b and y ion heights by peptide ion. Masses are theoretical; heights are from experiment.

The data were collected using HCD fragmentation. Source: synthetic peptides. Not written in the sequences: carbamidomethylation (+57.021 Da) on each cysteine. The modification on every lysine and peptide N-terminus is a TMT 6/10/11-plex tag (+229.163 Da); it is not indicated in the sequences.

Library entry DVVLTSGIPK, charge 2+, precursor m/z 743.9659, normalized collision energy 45
345.197 100 b1
376.276 18 y1
444.266 64 b2
473.328 92 y2
543.334 48 b3
586.413 2 y3
643.434 3 y4
656.418 16 b4
730.466 3 y5
757.466 7 b5
831.514 3 y6
844.498 4 b6
901.519 9 b7
944.598 1 y7
1014.603 2 b8

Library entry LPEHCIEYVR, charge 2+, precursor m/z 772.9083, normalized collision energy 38
175.119 30 y1
274.187 5 y2
343.254 76 b1
433.723 27 b5²⁺
437.251 25 y3
488.737 9 y7²⁺
490.265 6 b6²⁺
554.787 31 b7²⁺
566.293 8 y4
569.350 15 b3
601.785 11 y9²⁺
636.318 6 b8²⁺
679.377 8 y5
706.409 10 b4
839.408 14 y6
866.439 5 b5
976.467 26 y7
1105.510 4 y8
1108.566 9 b7
1202.562 100 y9
1271.629 5 b8

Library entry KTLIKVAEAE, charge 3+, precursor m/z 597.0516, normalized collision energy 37
148.060 50 y1
219.098 43 y2
294.218 37 b1²⁺
344.742 50 b2²⁺
348.140 3 y3
401.284 100 b3²⁺
457.826 60 b4²⁺
587.428 13 b1
636.455 47 b5²⁺
685.989 37 b6²⁺
688.476 7 b2
721.507 33 b7²⁺
786.029 37 b8²⁺
801.560 17 b3
821.547 10 b9²⁺
875.504 33 y6
914.644 17 b4
988.588 20 y7
1101.672 10 y8
1202.719 10 y9